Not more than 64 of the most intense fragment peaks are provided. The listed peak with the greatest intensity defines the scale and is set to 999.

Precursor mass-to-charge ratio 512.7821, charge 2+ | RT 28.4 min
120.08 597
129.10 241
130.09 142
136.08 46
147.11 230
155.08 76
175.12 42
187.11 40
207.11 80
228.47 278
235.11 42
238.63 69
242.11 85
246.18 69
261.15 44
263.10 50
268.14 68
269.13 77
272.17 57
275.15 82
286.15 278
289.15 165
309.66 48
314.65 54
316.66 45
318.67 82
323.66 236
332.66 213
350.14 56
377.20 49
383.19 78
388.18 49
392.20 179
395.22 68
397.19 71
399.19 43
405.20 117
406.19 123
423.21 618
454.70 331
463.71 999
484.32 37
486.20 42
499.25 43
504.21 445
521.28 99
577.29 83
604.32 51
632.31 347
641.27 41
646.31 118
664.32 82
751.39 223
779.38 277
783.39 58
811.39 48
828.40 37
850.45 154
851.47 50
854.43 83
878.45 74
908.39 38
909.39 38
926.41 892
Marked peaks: 147.11 (y1+ +K); 246.18 (y2+ +V); 632.31 (b5+); 316.66 (b5++); 779.38 (b6+ +F); 878.45 (b7+ +V); 129.10 (y1-H2O+); 130.09 (y1-NH3+); 850.45 (y7-H2O+); 751.39 (a6+); 120.08 (imm F); 136.08 (imm Y)
Sequence: RYSPQFVK
How sure: moderate
Neutral mass: 1023.550 Da

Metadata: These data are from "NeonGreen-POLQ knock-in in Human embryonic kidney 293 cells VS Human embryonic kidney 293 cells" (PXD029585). Organism of origin: Homo sapiens. The sample: strain: HEK-293T; material: nuclear extract; extract: mNeonGreen-Trap immunoprecipitation. Digestion: trypsin. Measured on Orbitrap Exploris 480 (HCD).